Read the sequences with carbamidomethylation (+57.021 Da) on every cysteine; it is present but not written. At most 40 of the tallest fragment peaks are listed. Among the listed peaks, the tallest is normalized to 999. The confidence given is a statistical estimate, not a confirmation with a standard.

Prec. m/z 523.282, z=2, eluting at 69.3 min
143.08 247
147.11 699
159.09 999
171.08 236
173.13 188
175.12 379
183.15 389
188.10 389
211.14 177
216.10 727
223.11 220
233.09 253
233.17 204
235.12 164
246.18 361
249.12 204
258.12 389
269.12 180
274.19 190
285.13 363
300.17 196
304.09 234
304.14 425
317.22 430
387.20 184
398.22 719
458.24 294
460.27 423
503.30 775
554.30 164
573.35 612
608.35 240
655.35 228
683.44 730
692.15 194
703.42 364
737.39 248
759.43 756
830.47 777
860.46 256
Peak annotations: 159.09 immonium W, 830.47 y(6), 759.43 y(5), 216.10 b(2), 573.35 y(4), 460.27 y(3), 188.10 a(2), 175.12 y(1), 274.19 y(2), 269.12 b(3)-H2O
Ranking:
1. NTAWLWVR (secure)
Modified residues: none
Molecular formula: C50H72N14O11
Monoisotopic mass: 1044.5505 Da
Share of listed intensity explained: 36%
Bonds covered: 6 of 7
Protein match: Focadhesin (FOCAD, A0A3Q1MN26)
Residues: 991-998
Taxon: Bos taurus

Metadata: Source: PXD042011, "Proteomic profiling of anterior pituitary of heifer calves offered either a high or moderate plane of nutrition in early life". The biological material was derived from Bos taurus. Frozen pituitary tissue was bead-homogenised and the protein extracted, then digested with the PreOmics iST kit. Label-free LC-MS/MS used an M-Class UPLC coupled to a Q Exactive HF-X in random order. Proteins were quantified with MaxQuant. Recorded for this sample: material: anterior pituitary; treatment: high plane of nutrition; time: 21 weeks of age. For digestion, trypsin was used. The spectra were recorded with HCD fragmentation.